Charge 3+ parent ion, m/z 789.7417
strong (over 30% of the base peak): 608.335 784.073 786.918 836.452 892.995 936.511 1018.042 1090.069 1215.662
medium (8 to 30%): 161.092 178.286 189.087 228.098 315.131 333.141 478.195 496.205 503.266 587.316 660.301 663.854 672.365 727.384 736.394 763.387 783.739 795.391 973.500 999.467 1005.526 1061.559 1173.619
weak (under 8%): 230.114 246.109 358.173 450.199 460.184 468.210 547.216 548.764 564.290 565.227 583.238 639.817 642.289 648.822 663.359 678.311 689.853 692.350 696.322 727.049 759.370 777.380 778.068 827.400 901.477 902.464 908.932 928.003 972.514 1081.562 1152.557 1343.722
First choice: STGSYSLVTQQPLGGKAQFGGQR - 99%
Mods: none | Calculated mass: 2366.1979 Da | Matched intensity: 85% | Organism: Escherichia coli | Order taken from the database: S1-T2, P12-L13, G14-K16, F19-R23
Fragment assignments: {"a2": 161.092, "b2": 189.087, "b3-H2O": 228.098, "internal-TQ": 230.114, "b3": 246.109, "b4-H2O": 315.131, "b4": 333.141, "internal-TQQ": 358.173, "a5": 468.210, "b5-H2O": 478.195, "b5": 496.205, "y10++": 503.266, "y5": 564.290, "b6-H2O": 565.227, "b6": 583.238, "y12++": 608.335, "y13-NH3++": 663.854, "y13++": 672.365, "b7-H2O": 678.311, "y6": 692.350, "b7": 696.322, "y21+++": 727.049, "y21+++ isotope": 727.384, "y14++": 736.394, "y7": 763.387, "b8-H2O": 777.380, "parent-H2O+++": 783.739, "parent-NH3+++": 784.073, "y15++": 786.918, "b8": 795.391, "y16++": 836.452, "y17++": 892.995, "b18++": 902.464, "y18-NH3++": 928.003, "y18++": 936.511, "y10": 1005.526, "y19++": 1018.042, "y20++": 1061.559, "y21-NH3++": 1081.562, "y21++": 1090.069, "b11": 1152.557, "y12": 1215.662, "y13": 1343.722}

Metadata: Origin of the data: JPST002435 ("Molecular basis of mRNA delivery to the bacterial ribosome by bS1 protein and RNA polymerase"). Sample: Escherichia coli. Experimental condition: fraction: peptide SEC fraction 9. Proteolytic enzyme: trypsin. The spectra come from Orbitrap Fusion Lumos, and fragmentation was by HCD.